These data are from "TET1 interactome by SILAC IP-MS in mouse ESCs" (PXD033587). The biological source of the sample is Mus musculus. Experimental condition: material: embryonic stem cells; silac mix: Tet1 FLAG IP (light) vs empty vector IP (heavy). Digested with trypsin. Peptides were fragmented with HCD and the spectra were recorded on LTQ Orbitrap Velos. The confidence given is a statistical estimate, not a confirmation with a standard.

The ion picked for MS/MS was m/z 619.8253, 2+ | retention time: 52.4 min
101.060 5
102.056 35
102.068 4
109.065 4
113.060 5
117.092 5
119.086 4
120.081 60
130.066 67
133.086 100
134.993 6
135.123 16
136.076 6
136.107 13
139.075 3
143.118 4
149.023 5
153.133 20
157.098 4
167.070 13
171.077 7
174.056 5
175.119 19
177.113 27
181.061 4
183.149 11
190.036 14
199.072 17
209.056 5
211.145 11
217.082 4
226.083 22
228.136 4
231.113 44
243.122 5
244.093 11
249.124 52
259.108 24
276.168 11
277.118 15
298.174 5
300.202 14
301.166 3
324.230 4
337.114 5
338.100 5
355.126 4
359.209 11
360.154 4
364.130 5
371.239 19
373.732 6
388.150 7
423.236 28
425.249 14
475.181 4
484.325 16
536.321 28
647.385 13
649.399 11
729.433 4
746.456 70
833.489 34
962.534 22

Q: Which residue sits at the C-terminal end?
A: Arginine, i.e. R.

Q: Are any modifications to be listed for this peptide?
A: No, none.

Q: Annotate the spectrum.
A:
175.119,y1
276.168,y2
423.236,y3
536.321,y4
649.399,y5
746.456,y6
373.732,y6^2+
833.489,y7
962.534,y8
277.118,b2
729.433,y6-NH3
259.108,b2-H2O
388.150,b3-H2O
475.181,b4-H2O
102.056,a1
249.124,a2
183.149,internal PL-CO
199.072,internal ES-H2O
211.145,internal PL
217.082,internal ES
298.174,internal SPL
324.230,internal PLL
120.081,immonium F

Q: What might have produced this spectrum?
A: {"EFESPLLFTR": "99%"}